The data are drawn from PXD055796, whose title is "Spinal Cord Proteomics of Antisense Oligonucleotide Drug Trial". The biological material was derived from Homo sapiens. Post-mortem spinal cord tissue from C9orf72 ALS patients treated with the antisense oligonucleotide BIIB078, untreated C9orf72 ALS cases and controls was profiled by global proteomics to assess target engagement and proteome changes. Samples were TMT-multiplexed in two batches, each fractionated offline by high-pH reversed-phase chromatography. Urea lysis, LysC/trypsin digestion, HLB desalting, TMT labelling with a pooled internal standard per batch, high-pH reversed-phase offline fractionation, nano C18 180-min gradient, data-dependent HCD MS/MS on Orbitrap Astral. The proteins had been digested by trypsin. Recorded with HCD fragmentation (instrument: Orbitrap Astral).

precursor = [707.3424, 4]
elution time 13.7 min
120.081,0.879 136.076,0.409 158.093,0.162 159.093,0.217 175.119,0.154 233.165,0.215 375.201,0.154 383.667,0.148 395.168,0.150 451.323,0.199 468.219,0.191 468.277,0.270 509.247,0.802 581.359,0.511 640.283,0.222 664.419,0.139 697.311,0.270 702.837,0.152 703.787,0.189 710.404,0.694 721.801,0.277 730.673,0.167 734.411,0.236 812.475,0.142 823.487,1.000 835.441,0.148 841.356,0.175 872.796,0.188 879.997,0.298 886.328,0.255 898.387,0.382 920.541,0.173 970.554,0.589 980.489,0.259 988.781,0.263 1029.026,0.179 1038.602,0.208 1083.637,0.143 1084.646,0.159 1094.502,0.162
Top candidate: [TMTpro]-YIELFLNSTPGGGSGMGGSGMGGYGR (highly likely)
PTMs: a TMTpro tag on the N-terminus
Calculated mass: 2825.3437 Da
Mass error: -1.1 ppm
Bonds covered: 12 of 25
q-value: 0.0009
From protein: Heterogeneous nuclear ribonucleoprotein H3 (HNRNPH3, P31942)
Location: 262-287
Organism: Homo sapiens
Measured neutral mass: 2825.340 Da
Peak identities: 823.487 b4, 120.081 Imm-F, 509.247 y5, 710.404 b3, 970.554 b5, 581.359 b2, 136.076 Imm-Y, 898.387 y10, 468.277 b1, 697.311 y7, 640.283 y6, 841.356 y9, 158.093 y1-NH3, 1084.646 b6 13C, 375.201 int FLN, 175.119 y1, 702.837 precursor-H2O++++, 383.667 y8-H2O++, 1083.637 b6